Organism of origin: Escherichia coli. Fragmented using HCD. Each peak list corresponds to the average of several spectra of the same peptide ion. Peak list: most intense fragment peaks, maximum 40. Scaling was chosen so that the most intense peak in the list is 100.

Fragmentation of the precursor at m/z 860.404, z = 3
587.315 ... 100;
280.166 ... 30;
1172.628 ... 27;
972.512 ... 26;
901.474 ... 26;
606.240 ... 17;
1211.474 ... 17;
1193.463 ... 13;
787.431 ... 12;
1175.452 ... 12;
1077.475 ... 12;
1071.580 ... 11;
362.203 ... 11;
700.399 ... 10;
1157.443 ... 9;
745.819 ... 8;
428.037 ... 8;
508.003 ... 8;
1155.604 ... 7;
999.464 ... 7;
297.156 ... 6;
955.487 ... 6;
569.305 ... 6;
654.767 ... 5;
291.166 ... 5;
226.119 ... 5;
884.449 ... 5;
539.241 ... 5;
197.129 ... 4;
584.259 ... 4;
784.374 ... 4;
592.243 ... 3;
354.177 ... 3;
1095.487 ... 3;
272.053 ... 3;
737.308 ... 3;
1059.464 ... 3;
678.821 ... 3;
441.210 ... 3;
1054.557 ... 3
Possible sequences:
1. MSQTVH(ph)FQGN(deam)PVTVANSIPQAGSK (prob. 90%)
Modifications: phosphorylation on H6 and deamidation on N10
Chemical formula: C107H172N31O39PS
Monoisotopic mass: 2578.1887 Da
Intensity explained: 61%
Cleavages seen: 9 of 23
From protein: Thiol peroxidase (tpx, P0A862)
Residues: 1-24
Order taken from the database: M1-V12, P19-Q20, G22-K24
Labelled peaks: [(197.129, "PV internal"), (226.119, "PQ internal"), (291.166, "y3"), (297.156, "PQA internal"), (354.177, "PQAG internal"), (362.203, "y4"), (441.210, "PQAGS internal"), (569.305, "y6-H2O"), (587.315, "y6"), (700.399, "y7"), (787.431, "y8"), (884.449, "y9-NH3"), (901.474, "y9"), (955.487, "y10-NH3"), (972.512, "y10"), (1054.557, "y11-NH3"), (1071.580, "y11"), (1155.604, "y12-NH3"), (1172.628, "y12")]